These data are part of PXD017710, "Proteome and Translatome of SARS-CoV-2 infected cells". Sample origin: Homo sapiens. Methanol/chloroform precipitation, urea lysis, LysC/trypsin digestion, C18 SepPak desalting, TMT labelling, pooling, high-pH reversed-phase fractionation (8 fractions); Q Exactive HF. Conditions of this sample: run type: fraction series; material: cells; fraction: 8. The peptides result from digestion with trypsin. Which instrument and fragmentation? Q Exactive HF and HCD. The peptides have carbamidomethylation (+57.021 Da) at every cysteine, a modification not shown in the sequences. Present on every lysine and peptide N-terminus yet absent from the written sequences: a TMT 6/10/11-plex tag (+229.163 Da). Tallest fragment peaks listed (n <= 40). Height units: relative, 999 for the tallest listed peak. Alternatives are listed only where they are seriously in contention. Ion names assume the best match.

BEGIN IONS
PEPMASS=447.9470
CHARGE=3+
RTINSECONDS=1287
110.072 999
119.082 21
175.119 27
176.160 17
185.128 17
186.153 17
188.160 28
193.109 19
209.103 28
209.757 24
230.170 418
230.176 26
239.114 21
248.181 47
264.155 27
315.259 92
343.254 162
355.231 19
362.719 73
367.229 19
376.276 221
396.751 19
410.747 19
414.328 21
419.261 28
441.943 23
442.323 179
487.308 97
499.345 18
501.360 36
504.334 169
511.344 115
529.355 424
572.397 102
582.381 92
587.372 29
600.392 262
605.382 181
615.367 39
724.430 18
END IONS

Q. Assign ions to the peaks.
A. 376.276 y1 +K; 504.334 y2 +Q; 605.382 y3 +T; 343.254 b1 +I; 442.323 b2 +V; 529.355 b3 +S; 600.392 b4 +A; 487.308 y2-NH3; 587.372 y3-H2O; 724.430 y4-H2O; 362.719 y4-H2O++; 511.344 b3-H2O; 582.381 b4-H2O; 410.747 b6-H2O++; 315.259 a1; 414.328 a2; 501.360 a3; 572.397 a4; 441.943 parent-H2O+++; 209.103 int. AH; 239.114 int. HT; 110.072 immonium H; 230.170 intact tag

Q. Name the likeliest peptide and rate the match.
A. IVSAHTQK
ID confidence: 0.99

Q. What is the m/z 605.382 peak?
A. Peak at m/z 605.382, assigned y3: the last 3 residues (TQK), charge 1+.

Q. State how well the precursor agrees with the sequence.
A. Calc. m/z 447.9467, error +0.7 ppm.

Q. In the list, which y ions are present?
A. y1, y2 and y3.